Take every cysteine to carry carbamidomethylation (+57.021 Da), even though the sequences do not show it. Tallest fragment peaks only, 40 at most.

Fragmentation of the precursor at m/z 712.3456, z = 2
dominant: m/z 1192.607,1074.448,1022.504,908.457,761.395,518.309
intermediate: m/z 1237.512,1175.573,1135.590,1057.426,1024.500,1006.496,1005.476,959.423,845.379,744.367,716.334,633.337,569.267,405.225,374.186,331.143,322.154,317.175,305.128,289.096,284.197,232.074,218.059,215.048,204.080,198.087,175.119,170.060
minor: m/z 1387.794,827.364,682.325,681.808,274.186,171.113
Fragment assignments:
y1 +R 175.12
y2 +V 274.19
y3 +M 405.23
y4 +L 518.31
y5 +D 633.34
y6 +Q 761.40
y7 +F 908.46
y8 +N 1022.50
y9 +L 1135.59
y10 +G 1192.61
b2 +AC 232.07
b3 +G 289.10
y6-NH3 744.37
y8-NH3 1005.48
y10-NH3 1175.57
a2 204.08
int GL 171.11
int CG 218.06
int CGL 331.14
Match: ACGLNFQDLMVR
Match confidence: 99%
Mass error: +1.3 ppm; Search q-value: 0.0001; Measured neutral mass: 1422.677 Da

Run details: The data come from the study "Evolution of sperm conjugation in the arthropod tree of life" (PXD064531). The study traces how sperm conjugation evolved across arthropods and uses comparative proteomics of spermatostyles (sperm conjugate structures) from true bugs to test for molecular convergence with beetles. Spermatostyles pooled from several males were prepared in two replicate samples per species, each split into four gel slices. Sample conditions: organism: Cuerna striata; material: spermatostyles (pooled from several males); extract: SDS-PAGE gel slice, in-gel tryptic digest; fraction: gel slice 3. The proteins were cleaved with trypsin. Spectra from Orbitrap Fusion Lumos.